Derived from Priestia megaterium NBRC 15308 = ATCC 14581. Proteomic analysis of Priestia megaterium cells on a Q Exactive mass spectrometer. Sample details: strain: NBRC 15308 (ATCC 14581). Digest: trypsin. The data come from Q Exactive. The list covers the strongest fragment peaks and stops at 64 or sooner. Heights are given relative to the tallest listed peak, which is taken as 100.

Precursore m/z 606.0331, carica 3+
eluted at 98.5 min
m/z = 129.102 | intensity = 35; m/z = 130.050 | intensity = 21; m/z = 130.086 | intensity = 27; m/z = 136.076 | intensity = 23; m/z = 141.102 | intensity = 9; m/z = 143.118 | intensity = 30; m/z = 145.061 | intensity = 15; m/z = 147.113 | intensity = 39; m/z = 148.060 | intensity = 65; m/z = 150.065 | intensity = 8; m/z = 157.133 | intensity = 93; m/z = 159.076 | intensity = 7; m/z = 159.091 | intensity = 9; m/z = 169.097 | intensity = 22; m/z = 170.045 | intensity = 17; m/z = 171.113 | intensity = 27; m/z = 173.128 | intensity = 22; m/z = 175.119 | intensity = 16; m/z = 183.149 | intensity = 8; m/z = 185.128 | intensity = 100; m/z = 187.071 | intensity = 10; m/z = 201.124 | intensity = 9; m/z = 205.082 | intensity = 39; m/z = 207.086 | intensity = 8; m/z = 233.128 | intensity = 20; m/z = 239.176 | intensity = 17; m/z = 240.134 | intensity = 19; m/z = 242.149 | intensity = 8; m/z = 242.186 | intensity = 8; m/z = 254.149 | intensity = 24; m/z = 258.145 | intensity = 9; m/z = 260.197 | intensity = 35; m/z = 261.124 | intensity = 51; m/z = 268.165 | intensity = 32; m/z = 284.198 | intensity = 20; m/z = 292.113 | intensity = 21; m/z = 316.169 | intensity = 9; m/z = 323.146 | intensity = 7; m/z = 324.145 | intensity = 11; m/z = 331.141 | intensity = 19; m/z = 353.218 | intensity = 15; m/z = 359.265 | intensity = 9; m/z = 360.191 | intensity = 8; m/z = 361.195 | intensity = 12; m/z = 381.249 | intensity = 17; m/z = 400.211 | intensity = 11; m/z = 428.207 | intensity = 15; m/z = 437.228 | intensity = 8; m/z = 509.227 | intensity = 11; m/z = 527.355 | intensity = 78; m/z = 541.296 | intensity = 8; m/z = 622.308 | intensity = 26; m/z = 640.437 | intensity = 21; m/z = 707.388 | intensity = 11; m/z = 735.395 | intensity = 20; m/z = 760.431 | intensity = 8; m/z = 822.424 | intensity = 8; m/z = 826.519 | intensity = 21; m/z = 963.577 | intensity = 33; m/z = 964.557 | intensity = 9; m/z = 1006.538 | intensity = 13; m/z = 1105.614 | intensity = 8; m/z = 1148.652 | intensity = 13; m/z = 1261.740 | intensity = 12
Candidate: LAVASIIGQHWLPAVLK [99%]
Modifications: none; Elemental formula: C87H142N22O20; Explained intensity: 49%; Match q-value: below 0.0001; Protein match: Bacterial regulatory helix-turn-helix, lysR family protein (BG04_3623, A0A0B6AK70); Protein positions: 95-111; Organism: Priestia megaterium; Measured neutral mass: 1815.077 Da
Ion assignments: y1-H2O = 129.10; y1-NH3 = 130.09; y1 = 147.11; a2 = 157.13; imm W = 159.09; b2 = 185.13; VAS-H2O internal = 240.13; AVA internal = 242.15; y2-H2O = 242.19; VAS internal = 258.15; y2 = 260.20; PAV internal = 268.17; b3 = 284.20; GQH internal = 323.15; y3 = 359.27; LPAV internal = 381.25; HWL internal = 437.23; GQHW internal = 509.23; y5 = 527.36; y6 = 640.44; y7 = 826.52; y8 = 963.58; y10 = 1148.65; y11 = 1261.74